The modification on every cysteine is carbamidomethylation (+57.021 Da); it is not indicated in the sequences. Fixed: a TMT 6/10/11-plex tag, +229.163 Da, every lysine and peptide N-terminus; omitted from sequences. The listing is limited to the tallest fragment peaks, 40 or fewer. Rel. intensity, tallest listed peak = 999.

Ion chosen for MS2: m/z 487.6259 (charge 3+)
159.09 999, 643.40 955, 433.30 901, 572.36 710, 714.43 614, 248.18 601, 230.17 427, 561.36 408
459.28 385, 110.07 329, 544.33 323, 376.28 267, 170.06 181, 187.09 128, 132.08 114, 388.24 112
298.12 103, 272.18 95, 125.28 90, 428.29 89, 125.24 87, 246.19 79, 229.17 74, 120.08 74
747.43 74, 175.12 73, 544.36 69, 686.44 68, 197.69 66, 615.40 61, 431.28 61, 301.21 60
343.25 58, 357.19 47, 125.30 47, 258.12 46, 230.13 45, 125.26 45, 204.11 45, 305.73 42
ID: ASALAAWQGK [confident, 99%]
Modifications: only the fixed ones
Chemical formula: C61[13C]8H111N15[15N]2O17
Calculated mass: 1459.8553 Da
Mass error: +0.4 ppm
Matched intensity: 73%
Backbone bonds with an ion: 9 of 9
Source protein: Fructose-bisphosphate aldolase (aldob, A0A8C5BGC0)
Position in protein: 376-385
Protein's organism: Gadus morhua
Neutral mass: 1459.856 Da
Stretches of unproven order: none
Matched peaks:
159.09: W immonium
230.13: AW-CO internal
230.17: intact tag
258.12: AW internal
301.21: b1
376.28: y1
388.24: b2
431.28: a3
433.30: y2
459.28: b3
544.33: y3-NH3
544.36: a4
561.36: y3
572.36: b4
615.40: a5
643.40: b5
686.44: a6
714.43: b6
747.43: y4

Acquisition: The sample originates from Gadus morhua. Liver lysed in urea, trypsin digested, TMT 10-plex labelled, high-pH reversed-phase fractionated into 8 fractions, 2-hour nano-LC gradient, Q Exactive HF. Recorded for this sample: material: liver. Protein digestion was performed with trypsin. The fragmentation method was HCD.